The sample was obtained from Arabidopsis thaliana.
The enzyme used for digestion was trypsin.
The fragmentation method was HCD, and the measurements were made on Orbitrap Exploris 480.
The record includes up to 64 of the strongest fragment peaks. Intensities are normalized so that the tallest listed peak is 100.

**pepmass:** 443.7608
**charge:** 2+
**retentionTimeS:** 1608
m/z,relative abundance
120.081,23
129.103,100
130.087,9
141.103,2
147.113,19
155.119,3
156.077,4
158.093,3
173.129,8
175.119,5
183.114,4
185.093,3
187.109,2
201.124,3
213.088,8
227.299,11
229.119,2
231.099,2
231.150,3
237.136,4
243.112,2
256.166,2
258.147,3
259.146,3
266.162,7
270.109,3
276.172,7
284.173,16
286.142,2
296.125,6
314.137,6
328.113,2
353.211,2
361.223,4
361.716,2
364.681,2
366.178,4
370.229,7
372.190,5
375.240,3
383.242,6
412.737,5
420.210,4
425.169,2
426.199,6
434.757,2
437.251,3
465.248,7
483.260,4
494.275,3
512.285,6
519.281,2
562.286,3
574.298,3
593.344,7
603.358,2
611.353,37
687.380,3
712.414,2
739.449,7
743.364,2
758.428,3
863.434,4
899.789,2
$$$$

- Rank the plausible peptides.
  FKVEVHK, firm

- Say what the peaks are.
  120.081  Imm-F
129.103  y1-H2O
130.087  y1-NH3
147.113  y1
259.146  b2-NH3
266.162  y2-H2O
276.172  b2
284.173  y2
361.223  y6-H2O++
361.716  y6-NH3++
366.178  internal EVH
370.229  y6++
375.240  b3
383.242  y3
434.757  parent-H2O++
465.248  internal VEVH
494.275  y4-H2O
512.285  y4
593.344  y5-H2O
603.358  b5
611.353  y5
739.449  y6

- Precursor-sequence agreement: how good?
  m/z calculated: 443.7609. Resulting error: -0.2 ppm.